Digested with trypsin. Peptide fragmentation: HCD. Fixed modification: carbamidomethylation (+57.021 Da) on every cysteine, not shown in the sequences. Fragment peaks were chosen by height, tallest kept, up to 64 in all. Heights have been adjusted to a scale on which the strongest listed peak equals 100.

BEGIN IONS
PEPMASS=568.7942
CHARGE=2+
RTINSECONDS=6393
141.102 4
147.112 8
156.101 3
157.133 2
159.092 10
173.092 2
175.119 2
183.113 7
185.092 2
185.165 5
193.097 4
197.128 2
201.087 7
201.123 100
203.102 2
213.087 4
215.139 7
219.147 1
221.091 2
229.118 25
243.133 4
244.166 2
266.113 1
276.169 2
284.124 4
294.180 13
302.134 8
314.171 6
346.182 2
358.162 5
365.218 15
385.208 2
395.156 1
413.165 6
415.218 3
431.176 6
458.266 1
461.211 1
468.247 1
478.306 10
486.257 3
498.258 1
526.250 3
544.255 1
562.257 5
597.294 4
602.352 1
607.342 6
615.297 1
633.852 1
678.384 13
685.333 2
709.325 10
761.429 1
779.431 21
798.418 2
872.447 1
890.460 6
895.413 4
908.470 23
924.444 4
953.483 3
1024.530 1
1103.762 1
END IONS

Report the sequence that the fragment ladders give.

Precursor (2+) at m/z 568.7942: neutral mass 1135.574 Da.

y series, C-terminal residue first, counted from water plus a proton (19.018):
y1 147.112: +128.094 = K
y2 294.180: +147.068 = F
y3 365.218: +71.038 = A
y4 478.306: +113.088 = L/I
y5 607.342: +129.036 = E
y6 678.384: +71.042 = A
y7 779.431: +101.047 = T
y8 908.470: +129.039 = E
From the final y ion to the full peptide (MH+): 228.11 = perhaps D + L/I, or E + V, or M + P (order unknown)

b ions in order from the N-terminus, measured from a proton (1.007):
b2 229.118: +228.111 = perhaps D + L/I, or E + V, or M + P (order unknown)
b3 358.162: +129.044 = E

Putting the steps together: [228.111 Da]ETAELAFK. This is not a full sequence. I and L are not distinguished.

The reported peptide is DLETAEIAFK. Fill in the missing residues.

Gap 228.111 -> DL (228.111)
Its calculated mass is 1135.576 Da, and the precursor gives 1135.574.

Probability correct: 0.99
Matched peaks: a2 201.123, b2 229.118, y8 908.470, y7 779.431, y3 365.218, y2 294.180, y6 678.384, y4 478.306, int. ETA 302.134, y1 147.112, int. LE-CO 215.139, int. AE 201.087, y8-H2O 890.460, y5 607.342, int. ETAE 431.176, int. AEI 314.171, b3 358.162, int. LE 243.133, int. ETA-H2O 284.124, int. LETA 415.218, int. AEIA 385.208, int. TA 173.092, y2-H2O 276.169